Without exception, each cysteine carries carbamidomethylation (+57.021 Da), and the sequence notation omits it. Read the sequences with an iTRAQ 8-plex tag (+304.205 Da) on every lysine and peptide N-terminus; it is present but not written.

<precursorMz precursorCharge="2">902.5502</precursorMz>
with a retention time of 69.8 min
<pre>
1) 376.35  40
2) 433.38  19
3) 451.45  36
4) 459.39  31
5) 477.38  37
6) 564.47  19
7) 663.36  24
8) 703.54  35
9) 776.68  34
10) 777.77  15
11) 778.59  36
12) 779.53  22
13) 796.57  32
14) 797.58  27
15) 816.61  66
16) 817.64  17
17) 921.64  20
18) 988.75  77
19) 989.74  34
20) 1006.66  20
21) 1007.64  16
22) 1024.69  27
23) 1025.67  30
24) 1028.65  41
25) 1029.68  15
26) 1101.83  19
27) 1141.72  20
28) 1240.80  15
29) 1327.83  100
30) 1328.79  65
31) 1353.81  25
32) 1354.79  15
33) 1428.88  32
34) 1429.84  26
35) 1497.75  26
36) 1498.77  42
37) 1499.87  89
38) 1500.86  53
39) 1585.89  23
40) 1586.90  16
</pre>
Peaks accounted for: 451.45 (y1) | 564.47 (y2) | 776.68 (y4) | 988.75 (y6) | 1101.83 (y7) | 1327.83 (y9) | 1428.88 (y10) | 376.35 (b1) | 477.38 (b2) | 703.54 (b4) | 816.61 (b5) | 1028.65 (b7) | 1141.72 (b8) | 1240.80 (b9) | 1353.81 (b10) | 433.38 (y1-H2O) | 459.39 (b2-H2O) | 777.77 (y4 M+1) | 817.64 (b5 M+1) | 989.74 (y6 M+1) | 1029.68 (b7 M+1) | 1328.79 (y9 M+1) | 1354.79 (b10 M+1) | 1429.84 (y10 M+1)
Proposed peptide: ATPEIPDIVLK
Reliability: confident
Formula: C69[13C]14H142N18[15N]2O23
Calculated monoisotopic mass: 1803.0967 Da
Precursor mass error: -6.0 ppm
Explained intensity: 62%
Cleavages seen: 8 of 10
Neutral mass: 1803.086 Da

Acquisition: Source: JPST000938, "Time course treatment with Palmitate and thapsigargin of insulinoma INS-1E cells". Organism: Rattus rattus. Experimental condition: material: INS-1E insulinoma cells; strain: INS-1E. Digestion: trypsin. Acquisition: CID on LTQ Orbitrap Velos. Fragment m/z values are accurate only to about 0.5.